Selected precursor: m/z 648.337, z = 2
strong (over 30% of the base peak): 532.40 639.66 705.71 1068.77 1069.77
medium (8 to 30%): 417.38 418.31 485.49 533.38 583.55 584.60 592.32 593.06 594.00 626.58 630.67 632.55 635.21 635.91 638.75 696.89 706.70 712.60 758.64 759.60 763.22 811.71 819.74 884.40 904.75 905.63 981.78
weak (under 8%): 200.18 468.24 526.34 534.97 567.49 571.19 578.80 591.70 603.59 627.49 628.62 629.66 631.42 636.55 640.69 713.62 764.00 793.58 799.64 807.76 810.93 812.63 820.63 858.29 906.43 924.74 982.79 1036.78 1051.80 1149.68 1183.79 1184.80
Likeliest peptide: NISGLVEW(diox)FAK - probable, 85%; something else - outside chance, 15%
Molecular formula: C60H90N14O18 | Share of listed intensity explained: 41% | Taxon: Selaginella moellendorffii | Measured neutral mass: 1294.659 Da | Residues whose order the peaks leave open: W8-A10
Matched peaks: [(485.49, "b5"), (534.97, "y9(2+)"), (567.49, "b6-17"), (583.55, "y4"), (584.60, "b6"), (591.70, "y10(2+)"), (639.66, "prec-18(2+)"), (712.60, "y5"), (713.62, "b7"), (793.58, "y6-18"), (811.71, "y6"), (812.63, "y6+i"), (924.74, "y7"), (981.78, "y8"), (982.79, "y8+i"), (1051.80, "y9-17"), (1068.77, "y9"), (1069.77, "y9+i"), (1149.68, "b10")]

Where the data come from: The sample is from Selaginella moellendorffii. Sample details: run type: fraction series; material: green tissue; extract: native protein extract, size exclusion chromatography; fraction: SEC fraction 12. Protease used: trypsin. The data come from Orbitrap Fusion Lumos. Low-resolution MS/MS; allow 0.5 m/z on fragment masses.